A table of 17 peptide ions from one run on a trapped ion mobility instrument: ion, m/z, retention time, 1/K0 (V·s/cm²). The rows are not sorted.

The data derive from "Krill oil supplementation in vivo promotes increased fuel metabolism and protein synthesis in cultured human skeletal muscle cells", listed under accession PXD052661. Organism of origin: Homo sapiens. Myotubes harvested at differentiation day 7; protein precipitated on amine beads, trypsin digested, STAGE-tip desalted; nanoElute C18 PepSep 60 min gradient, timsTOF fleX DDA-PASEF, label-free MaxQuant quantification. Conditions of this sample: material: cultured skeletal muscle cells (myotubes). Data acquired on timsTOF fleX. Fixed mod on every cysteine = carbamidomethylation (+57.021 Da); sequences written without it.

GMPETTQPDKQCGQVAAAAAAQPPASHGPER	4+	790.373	16.8	0.929
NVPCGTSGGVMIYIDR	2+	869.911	31.4	0.989
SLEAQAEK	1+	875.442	7.5	1.240
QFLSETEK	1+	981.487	12.9	1.273
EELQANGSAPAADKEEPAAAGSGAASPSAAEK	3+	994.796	15.3	0.962
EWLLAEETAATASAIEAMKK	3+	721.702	48.7	0.932
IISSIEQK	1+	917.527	12.1	1.270
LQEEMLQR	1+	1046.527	14.9	1.277
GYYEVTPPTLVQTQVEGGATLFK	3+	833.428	46.5	0.879
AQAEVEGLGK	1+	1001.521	11.7	1.275
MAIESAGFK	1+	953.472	19.1	1.272
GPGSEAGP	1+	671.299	7.6	1.022
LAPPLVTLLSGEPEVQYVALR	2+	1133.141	58.0	1.119
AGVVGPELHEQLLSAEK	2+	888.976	25.8	1.037
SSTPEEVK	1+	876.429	4.3	1.224
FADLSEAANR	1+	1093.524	16.8	1.276
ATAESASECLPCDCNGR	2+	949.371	13.8	0.966